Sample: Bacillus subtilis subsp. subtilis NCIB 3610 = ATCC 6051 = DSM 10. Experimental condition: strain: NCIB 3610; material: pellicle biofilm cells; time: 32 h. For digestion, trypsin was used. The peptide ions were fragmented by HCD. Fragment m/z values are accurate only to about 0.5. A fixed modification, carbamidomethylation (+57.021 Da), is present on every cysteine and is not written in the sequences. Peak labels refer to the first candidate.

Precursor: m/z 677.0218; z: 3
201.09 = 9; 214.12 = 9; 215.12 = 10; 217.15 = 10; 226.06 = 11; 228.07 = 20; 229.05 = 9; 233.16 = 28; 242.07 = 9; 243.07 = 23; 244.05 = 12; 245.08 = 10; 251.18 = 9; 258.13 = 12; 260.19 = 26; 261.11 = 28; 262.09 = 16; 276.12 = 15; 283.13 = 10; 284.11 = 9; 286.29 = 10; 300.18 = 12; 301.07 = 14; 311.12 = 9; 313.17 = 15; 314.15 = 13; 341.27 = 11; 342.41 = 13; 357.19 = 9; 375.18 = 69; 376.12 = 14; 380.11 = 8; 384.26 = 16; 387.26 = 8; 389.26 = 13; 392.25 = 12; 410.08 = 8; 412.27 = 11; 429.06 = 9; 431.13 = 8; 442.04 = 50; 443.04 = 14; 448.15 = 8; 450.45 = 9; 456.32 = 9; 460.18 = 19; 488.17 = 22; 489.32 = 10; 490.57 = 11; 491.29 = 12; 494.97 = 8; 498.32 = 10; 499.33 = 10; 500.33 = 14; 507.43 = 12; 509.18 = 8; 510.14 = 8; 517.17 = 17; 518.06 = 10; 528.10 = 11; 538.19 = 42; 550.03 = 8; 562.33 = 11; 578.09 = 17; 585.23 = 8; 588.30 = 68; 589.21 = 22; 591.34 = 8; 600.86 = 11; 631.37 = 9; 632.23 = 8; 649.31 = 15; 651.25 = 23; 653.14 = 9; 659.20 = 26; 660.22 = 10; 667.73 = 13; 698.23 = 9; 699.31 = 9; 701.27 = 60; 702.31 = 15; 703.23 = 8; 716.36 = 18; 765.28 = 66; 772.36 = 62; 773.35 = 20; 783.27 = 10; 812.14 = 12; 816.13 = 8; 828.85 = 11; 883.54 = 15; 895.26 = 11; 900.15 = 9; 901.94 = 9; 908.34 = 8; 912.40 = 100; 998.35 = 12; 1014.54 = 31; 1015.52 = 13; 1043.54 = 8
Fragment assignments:
  276.12 y(2) +EK
  389.26 y(3) +I
  517.17 y(4) +Q
  588.30 y(5) +A
  701.27 y(6) +L
  772.36 y(7) +A
  1014.54 y(9) +NQ
  600.86 y(10) 2+ +W
  261.11 b(2) +ME
  375.18 b(3) +N
  488.17 b(4) +I
  716.36 b(6) +LD
  243.07 b(2)-H2O
  376.12 b(3) isotope
  589.21 y(5) isotope
  702.31 y(6) isotope
  773.35 y(7) isotope
Peptide: MENILDLWNQALAQIEK
Probability: 0.99
Alternatives: nothing close
PTMs: none | Formula: C90H145N23O28S | Calculated monoisotopic mass: 2028.0350 Da | Precursor mass error: +4.2 ppm | Matched intensity: 30% | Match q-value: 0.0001 | Observed mass: 2028.044 Da